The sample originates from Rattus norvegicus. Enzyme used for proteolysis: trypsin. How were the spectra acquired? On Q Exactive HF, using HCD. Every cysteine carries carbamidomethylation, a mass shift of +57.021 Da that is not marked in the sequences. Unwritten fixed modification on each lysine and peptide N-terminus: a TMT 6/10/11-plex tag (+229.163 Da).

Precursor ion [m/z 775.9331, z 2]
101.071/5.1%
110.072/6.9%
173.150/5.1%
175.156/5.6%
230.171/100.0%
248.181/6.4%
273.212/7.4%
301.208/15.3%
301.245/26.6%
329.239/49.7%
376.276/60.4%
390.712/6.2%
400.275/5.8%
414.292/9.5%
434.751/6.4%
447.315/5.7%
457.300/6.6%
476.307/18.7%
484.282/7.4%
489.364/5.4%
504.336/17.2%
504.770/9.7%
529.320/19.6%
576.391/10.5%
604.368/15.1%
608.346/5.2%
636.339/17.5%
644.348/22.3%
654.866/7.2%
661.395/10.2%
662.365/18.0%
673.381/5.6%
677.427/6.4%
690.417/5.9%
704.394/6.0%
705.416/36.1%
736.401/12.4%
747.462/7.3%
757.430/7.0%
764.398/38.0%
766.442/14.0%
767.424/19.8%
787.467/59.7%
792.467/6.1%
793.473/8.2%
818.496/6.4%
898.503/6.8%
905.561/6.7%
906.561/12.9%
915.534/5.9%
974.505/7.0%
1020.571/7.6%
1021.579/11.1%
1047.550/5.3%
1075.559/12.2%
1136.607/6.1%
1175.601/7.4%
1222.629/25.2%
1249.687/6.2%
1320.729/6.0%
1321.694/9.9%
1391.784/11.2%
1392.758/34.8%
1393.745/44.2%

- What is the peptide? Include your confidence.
  VFCQPWQK
P(correct): 99%
Lower-ranked matches: -

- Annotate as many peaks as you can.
  Q immonium 101.071, tag ion 230.171, a1 301.245, b1 329.239, y1 376.276, b2 476.307, y2 504.336, a3 608.346, b3 636.339, y3 690.417, a4 736.401, b4 764.398, parent-17(2+) 767.424, y4 787.467, y5-17 898.503, y5 915.534, y6 1075.559, b7 1175.601, y7 1222.629
Likely co-fragmented peptide: ALDDISESIK (2+, m/z 774.95): b2 414.292, y2 489.364, b3 529.320, y3 576.391, b4 644.348, b5 757.430, y5 792.467